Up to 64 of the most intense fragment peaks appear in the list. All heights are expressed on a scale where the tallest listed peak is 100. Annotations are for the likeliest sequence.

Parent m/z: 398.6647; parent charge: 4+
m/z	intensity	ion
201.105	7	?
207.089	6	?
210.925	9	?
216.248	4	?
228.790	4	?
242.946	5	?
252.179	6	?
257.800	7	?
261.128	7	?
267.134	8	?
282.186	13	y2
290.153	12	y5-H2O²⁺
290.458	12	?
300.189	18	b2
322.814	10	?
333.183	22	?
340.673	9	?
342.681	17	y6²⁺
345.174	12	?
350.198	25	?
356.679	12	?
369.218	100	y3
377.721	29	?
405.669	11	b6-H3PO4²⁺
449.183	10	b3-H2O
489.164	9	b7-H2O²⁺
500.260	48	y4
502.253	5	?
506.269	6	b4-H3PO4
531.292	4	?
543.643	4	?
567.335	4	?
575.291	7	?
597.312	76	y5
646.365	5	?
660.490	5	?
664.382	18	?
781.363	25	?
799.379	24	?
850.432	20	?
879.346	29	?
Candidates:
1) R[Label:13C(6)]HS[Phospho]HS[Phospho]HSPMSTR[Label:13C(6)]	low, 60%
2) R[Label:13C(6)]HSHS[Phospho]HS[Phospho]PMSTR[Label:13C(6)]	very low, 20%
3) R[Label:13C(6)]HS[Phospho]HSHS[Phospho]PMSTR[Label:13C(6)]	very low, 15%
The peaks do not settle the modification site.
Protein: Transformer-2 protein homolog beta (TRA2B, P62995); Position in protein: 93-104; Precursor neutral mass: 1590.630 Da

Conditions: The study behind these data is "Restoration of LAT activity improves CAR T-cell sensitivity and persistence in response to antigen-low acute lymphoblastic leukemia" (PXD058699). Source organism: Homo sapiens. Enzyme used for proteolysis: trypsin. Which instrument? Q Exactive HF-X. Fragment peaks have been charge-reduced to 1+ wherever their charge could be determined.